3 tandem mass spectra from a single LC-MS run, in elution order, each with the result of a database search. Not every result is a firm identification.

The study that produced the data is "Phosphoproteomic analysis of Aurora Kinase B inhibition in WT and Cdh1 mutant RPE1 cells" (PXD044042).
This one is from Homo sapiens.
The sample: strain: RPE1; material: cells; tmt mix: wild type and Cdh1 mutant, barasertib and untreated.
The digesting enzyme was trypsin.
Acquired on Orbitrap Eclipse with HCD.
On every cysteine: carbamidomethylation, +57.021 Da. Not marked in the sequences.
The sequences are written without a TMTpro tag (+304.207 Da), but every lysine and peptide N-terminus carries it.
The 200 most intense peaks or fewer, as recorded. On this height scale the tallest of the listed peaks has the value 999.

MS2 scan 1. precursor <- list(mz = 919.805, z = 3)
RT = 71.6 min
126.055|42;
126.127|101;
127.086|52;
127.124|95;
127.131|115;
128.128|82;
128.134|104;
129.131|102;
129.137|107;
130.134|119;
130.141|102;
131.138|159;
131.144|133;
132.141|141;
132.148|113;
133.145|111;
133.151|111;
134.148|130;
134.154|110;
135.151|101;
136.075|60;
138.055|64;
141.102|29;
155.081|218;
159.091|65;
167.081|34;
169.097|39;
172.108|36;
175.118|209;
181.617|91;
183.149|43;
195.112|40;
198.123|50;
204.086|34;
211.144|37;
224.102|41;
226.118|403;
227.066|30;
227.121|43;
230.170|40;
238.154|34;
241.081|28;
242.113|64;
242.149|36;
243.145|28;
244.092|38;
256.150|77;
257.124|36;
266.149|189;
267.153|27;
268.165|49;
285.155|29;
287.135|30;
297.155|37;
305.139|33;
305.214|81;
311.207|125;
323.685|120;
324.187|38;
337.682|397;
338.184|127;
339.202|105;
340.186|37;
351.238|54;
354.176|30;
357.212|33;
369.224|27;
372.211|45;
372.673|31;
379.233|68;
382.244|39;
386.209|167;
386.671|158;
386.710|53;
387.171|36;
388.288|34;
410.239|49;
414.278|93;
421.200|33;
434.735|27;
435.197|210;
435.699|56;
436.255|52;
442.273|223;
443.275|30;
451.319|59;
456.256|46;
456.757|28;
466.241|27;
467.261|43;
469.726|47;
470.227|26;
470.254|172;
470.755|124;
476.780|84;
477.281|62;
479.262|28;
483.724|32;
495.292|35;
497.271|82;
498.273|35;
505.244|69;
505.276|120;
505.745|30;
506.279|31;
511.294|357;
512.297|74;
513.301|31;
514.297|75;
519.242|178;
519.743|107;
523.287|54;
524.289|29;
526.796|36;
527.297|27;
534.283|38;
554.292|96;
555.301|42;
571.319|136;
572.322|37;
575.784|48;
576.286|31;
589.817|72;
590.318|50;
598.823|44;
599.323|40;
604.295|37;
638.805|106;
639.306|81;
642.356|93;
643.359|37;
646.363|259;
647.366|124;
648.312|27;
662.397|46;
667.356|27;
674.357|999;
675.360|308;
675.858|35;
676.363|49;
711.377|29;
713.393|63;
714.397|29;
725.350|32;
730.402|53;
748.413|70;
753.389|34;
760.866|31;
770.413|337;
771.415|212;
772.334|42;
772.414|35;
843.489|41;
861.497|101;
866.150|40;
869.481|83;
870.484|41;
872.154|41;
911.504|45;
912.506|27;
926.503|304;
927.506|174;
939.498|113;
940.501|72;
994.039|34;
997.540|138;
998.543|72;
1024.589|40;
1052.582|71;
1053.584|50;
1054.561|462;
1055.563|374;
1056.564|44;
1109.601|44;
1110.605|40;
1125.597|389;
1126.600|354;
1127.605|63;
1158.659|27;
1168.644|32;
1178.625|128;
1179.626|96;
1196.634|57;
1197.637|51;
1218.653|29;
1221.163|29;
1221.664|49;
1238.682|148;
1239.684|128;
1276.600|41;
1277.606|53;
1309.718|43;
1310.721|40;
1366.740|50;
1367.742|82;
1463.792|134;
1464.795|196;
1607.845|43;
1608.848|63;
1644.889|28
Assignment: HS(ph)YPPALGSPGALAGAGVGAAGPLER - high
Chemical formula: C113[13C]7H191N32[15N]2O38P
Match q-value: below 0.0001
Measured neutral mass: 2756.393 Da
Peaks accounted for: 126.127 tag reporter, 127.086 int PG-CO, 127.124 tag reporter, 127.131 tag reporter, 128.128 tag reporter, 128.134 tag reporter, 129.131 tag reporter, 129.137 tag reporter, 130.134 tag reporter, 130.141 tag reporter, 131.138 tag reporter, 131.144 tag reporter, 132.141 tag reporter, 132.148 tag reporter, 133.145 tag reporter, 133.151 tag reporter, 134.148 tag reporter, 134.154 tag reporter, 135.151 tag reporter, 136.075 imm Y, 141.102 int PA-CO, 155.081 int PG, 169.097 int PA, 175.118 y1, 183.149 int PL-CO, 195.112 int PP, 211.144 int PL, 224.102 int GSP-H2O, 226.118 int PGA, 227.121 int PGA isotope, 242.113 int GSP, 242.149 int ALG, 256.150 b2-H3PO4++, 257.124 int AGAG, 266.149 int PPA, 267.153 int PPA isotope, 268.165 int GPL, 285.155 int GAGV, 287.135 y2-NH3, 297.155 int AAGP, 305.139 b2++, 305.214 tag ion, 337.682 b3-H3PO4++, 338.184 b3-H3PO4++ isotope, 339.202 int PALG, 340.186 int PLE, 379.233 int PPAL, 386.209 b4-H3PO4++, 386.671 b3++, 386.710 b4-H3PO4++ isotope, 387.171 b3++ isotope, 410.239 int PGALA, 414.278 a1, 434.735 b5-H3PO4++, 435.197 b4++, 435.699 b4++ isotope, 436.255 int PPALG, 442.273 b1, 443.275 b1 isotope, 467.261 int PGALAG, 470.254 b6-H3PO4++, 470.755 b6-H3PO4++ isotope, 483.724 b5++, 497.271 y4-NH3, 498.273 y4-NH3 isotope, 511.294 b2-H3PO4, 512.297 b2-H3PO4 isotope, 513.301 b2-H3PO4 2nd isotope, 514.297 y4, 519.242 b6++, 519.743 b6++ isotope, 523.287 int PPALGS, 524.289 int PPALGS isotope, 526.796 b7-H3PO4++, 527.297 b7-H3PO4++ isotope, 554.292 y5-NH3, 555.301 y5-NH3 isotope, 571.319 y5, 572.322 y5 isotope, 575.784 b7++, 576.286 b7++ isotope, 598.823 b9-H3PO4++, 599.323 b9-H3PO4++ isotope, 604.295 b8++, 638.805 b9-H2O++, 639.306 b9-H2O++ isotope, 642.356 y6, 643.359 y6 isotope, 646.363 y15-H2O++, 674.357 b3-H3PO4, 675.360 b3-H3PO4 isotope, 676.363 b3-H3PO4 2nd isotope, 711.377 b12-H3PO4++, 713.393 y7, 714.397 y7 isotope, 753.389 y8-NH3, 770.413 y8, 771.415 y8 isotope, 772.334 b3, 772.414 y8 2nd isotope, 869.481 y9, 870.484 y9 isotope, 926.503 y10, 927.506 y10 isotope, 939.498 b6-H3PO4, 940.501 b6-H3PO4 isotope, 997.540 y11, 998.543 y11 isotope, 1052.582 b7-H3PO4, 1053.584 b7-H3PO4 isotope, 1054.561 y12, 1055.563 y12 isotope, 1056.564 y12 2nd isotope, 1109.601 b8-H3PO4, 1110.605 b8-H3PO4 isotope, 1125.597 y13, 1126.600 y13 isotope, 1127.605 y13 2nd isotope, 1196.634 b9-H3PO4, 1197.637 b9-H3PO4 isotope, 1221.664 y14-NH3, 1238.682 y14, 1239.684 y14 isotope, 1276.600 b9-H2O, 1277.606 b9-H2O isotope, 1309.718 y15, 1310.721 y15 isotope, 1366.740 y16, 1367.742 y16 isotope, 1463.792 y17, 1464.795 y17 isotope, 1607.845 y19, 1608.848 y19 isotope

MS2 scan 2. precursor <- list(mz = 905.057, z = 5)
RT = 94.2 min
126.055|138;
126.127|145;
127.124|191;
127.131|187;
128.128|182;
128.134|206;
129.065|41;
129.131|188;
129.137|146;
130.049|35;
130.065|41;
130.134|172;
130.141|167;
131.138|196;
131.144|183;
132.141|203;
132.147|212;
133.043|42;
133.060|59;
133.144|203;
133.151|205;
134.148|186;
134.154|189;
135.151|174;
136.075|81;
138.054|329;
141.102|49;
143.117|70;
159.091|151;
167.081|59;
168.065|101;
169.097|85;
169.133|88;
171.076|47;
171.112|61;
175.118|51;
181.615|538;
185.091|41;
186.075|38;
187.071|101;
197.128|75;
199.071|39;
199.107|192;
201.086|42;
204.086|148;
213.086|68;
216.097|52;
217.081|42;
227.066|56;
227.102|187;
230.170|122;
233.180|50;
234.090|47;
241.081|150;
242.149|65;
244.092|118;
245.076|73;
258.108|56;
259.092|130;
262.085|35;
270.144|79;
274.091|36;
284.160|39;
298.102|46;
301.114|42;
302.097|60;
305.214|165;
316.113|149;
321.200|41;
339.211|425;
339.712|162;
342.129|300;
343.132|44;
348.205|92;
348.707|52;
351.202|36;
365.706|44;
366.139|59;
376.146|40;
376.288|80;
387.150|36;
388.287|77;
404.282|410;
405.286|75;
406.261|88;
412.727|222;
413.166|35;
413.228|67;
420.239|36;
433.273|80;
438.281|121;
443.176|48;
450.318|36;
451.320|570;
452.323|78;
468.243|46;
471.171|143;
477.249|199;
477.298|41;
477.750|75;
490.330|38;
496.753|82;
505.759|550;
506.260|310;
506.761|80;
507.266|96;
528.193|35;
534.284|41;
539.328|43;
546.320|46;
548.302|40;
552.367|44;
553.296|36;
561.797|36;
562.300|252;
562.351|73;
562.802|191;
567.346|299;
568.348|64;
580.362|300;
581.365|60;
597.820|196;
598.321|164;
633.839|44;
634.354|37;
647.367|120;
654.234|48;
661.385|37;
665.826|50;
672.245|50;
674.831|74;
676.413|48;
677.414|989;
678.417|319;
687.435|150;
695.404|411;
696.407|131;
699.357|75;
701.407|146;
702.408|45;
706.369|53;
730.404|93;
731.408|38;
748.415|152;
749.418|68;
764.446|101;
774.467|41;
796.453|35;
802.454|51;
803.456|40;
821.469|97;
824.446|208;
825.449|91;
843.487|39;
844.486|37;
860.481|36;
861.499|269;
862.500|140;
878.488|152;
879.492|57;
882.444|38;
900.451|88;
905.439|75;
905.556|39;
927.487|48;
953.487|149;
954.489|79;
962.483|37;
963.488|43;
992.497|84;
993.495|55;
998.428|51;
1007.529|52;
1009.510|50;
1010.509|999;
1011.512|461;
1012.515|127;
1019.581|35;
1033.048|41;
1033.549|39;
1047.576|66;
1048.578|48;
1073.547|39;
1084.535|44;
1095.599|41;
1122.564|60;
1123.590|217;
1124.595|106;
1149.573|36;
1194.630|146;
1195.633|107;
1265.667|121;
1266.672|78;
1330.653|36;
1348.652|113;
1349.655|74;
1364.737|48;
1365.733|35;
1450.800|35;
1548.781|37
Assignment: VYQEEGLAAVCTPALRPPS(ph)PGPVLSQAPEDEGGSPEK - low; else VYQEEGLAAVCT(ph)PALRPPSPGPVLSQAPEDEGGSPEK - very low; else VYQEEGLAAVCTPALRPPSPGPVLS(ph)QAPEDEGGSPEK - very low
Measured neutral mass: 4520.249 Da
Peaks accounted for, assuming the first: 126.127 tag reporter, 127.124 tag reporter, 127.131 tag reporter, 128.128 tag reporter, 128.134 tag reporter, 129.131 tag reporter, 129.137 tag reporter, 130.134 tag reporter, 130.141 tag reporter, 131.138 tag reporter, 131.144 tag reporter, 132.141 tag reporter, 132.147 tag reporter, 133.043 imm C(cam), 133.144 tag reporter, 133.151 tag reporter, 134.148 tag reporter, 134.154 tag reporter, 135.151 tag reporter, 136.075 imm Y, 141.102 int PA-CO, 143.117 int GL-CO, 167.081 int SP-H2O, 169.097 int PA, 169.133 int PV-CO, 171.112 int GL, 185.091 int SP, 187.071 int EG, 197.128 int PV, 199.107 int TP, 216.097 int SQ, 217.081 int ED-CO, 227.066 int ED-H2O, 227.102 int PE, 234.090 int CT-CO, 241.081 int EE-H2O, 242.149 int GLA, 244.092 int EGG, 245.076 int ED, 258.108 int QE, 259.092 int EE, 262.085 int CT, 270.144 int TPA, 298.102 int EEG-H2O, 302.097 int DEG, 305.214 tag ion, 316.113 int EEG, 339.211 y3++, 339.712 y3++ isotope, 342.129 int PED, 343.132 int PED isotope, 351.202 int PGPV, 376.288 a1, 387.150 int QEE, 404.282 b1, 405.286 b1 isotope, 413.166 int APED, 438.281 int PALR, 451.320 y1, 452.323 y1 isotope, 471.171 int PEDE, 528.193 int PEDEG, 562.351 y2-H2O, 567.346 b2, 568.348 b2 isotope, 580.362 y2, 581.365 y2 isotope, 665.826 y10-H2O++, 674.831 y10++, 677.414 y3, 678.417 y3 isotope, 695.404 b3, 696.407 b3 isotope, 764.446 y4, 796.453 a4, 821.469 y5, 824.446 b4, 825.449 b4 isotope, 860.481 y6-H2O, 878.488 y6, 879.492 y6 isotope, 953.487 b5, 954.489 b5 isotope, 963.488 y16-H2O++, 992.497 b6-H2O, 993.495 b6-H2O isotope, 1007.529 y7, 1010.509 b6, 1011.512 b6 isotope, 1012.515 b6 2nd isotope, 1095.599 a7, 1122.564 y8, 1123.590 b7, 1124.595 b7 isotope, 1194.630 b8, 1195.633 b8 isotope, 1265.667 b9, 1266.672 b9 isotope, 1330.653 y10-H2O, 1348.652 y10, 1349.655 y10 isotope, 1364.737 b10, 1365.733 b10 isotope

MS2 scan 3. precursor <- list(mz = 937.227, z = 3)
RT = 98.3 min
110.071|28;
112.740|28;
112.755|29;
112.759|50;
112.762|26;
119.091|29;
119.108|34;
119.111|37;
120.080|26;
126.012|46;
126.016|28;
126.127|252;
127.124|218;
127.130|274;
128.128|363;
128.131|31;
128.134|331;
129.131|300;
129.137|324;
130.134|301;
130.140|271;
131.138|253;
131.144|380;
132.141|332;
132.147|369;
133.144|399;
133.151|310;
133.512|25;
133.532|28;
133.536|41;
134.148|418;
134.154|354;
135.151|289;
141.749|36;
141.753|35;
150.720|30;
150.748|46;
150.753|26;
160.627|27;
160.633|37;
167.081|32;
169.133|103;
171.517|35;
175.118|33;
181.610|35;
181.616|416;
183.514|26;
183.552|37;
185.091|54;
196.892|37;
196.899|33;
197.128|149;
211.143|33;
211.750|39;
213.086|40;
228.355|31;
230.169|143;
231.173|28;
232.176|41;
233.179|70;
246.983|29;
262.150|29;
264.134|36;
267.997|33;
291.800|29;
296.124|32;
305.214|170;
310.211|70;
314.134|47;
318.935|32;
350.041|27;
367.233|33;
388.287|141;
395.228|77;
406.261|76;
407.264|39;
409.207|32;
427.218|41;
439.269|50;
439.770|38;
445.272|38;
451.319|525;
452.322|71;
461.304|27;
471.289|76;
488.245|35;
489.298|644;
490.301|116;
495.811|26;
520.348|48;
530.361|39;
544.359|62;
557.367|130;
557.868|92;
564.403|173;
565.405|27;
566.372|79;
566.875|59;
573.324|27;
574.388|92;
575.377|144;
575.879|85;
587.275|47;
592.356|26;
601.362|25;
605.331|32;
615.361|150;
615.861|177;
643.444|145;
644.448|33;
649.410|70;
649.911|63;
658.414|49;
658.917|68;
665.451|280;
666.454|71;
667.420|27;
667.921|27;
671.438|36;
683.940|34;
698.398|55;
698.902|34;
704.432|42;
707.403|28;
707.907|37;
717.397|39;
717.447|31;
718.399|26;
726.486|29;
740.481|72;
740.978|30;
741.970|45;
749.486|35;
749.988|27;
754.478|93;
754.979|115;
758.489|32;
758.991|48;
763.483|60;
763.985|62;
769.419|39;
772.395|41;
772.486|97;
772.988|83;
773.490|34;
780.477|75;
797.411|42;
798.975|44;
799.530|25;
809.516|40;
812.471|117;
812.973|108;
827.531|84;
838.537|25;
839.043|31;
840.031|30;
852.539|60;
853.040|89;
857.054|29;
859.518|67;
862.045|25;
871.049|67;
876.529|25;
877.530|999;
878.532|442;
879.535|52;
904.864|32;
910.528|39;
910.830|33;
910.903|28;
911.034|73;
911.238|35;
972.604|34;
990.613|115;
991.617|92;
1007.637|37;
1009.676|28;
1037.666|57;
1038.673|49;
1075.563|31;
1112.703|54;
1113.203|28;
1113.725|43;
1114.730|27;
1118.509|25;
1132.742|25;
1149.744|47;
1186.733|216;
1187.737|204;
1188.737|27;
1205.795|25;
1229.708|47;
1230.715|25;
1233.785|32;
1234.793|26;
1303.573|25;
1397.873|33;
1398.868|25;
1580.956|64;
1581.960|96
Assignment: TT(ph)PLKPSPLPVIPDTIK - high
Chemical formula: C109[13C]21H221N22[15N]6O36P
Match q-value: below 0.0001
Measured neutral mass: 2808.659 Da
Peaks accounted for: 126.127 tag reporter, 127.124 tag reporter, 127.130 tag reporter, 128.128 tag reporter, 128.131 tag reporter, 128.134 tag reporter, 129.131 tag reporter, 129.137 tag reporter, 130.134 tag reporter, 130.140 tag reporter, 131.138 tag reporter, 131.144 tag reporter, 132.141 tag reporter, 132.147 tag reporter, 133.144 tag reporter, 133.151 tag reporter, 134.148 tag reporter, 134.154 tag reporter, 135.151 tag reporter, 167.081 int PS-H2O, 169.133 int PV-CO, 185.091 int PS, 197.128 int PV, 211.143 int PL, 213.086 int PD, 296.124 int PDT-H2O, 305.214 tag ion, 310.211 int LPV, 314.134 int PDT, 395.228 int PSPL, 406.261 b1, 407.264 int PLPV, 427.218 int IPDT, 439.269 y5++, 439.770 y5++ isotope, 451.319 y1, 452.322 y1 isotope, 489.298 b2-H3PO4, 490.301 b2-H3PO4 isotope, 495.811 y6++, 520.348 int PLPVI, 530.361 int KP, 564.403 y2, 565.405 y2 isotope, 566.372 b5-H3PO4++, 566.875 b5-H3PO4++ isotope, 587.275 b2, 615.361 b5++, 615.861 b5++ isotope, 643.444 int PLK, 644.448 int PLK isotope, 658.414 b7-H3PO4++, 658.917 b7-H3PO4++ isotope, 665.451 y3, 666.454 y3 isotope, 698.398 b7-H2O++, 698.902 b7-H2O++ isotope, 707.403 b7++, 707.907 b7++ isotope, 763.483 b9-H3PO4++, 763.985 b9-H3PO4++ isotope, 769.419 a4, 780.477 y4, 797.411 b4, 812.471 b9++, 812.973 b9++ isotope, 827.531 int PLKPS, 859.518 y5-H2O, 877.530 y5, 878.532 y5 isotope, 879.535 y5 2nd isotope, 910.528 b11++, 911.034 b11++ isotope, 972.604 y6-H2O, 990.613 y6, 991.617 y6 isotope, 1186.733 y8, 1187.737 y8 isotope, 1188.737 y8 2nd isotope, 1229.708 b5, 1230.715 b5 isotope, 1580.956 y12, 1581.960 y12 isotope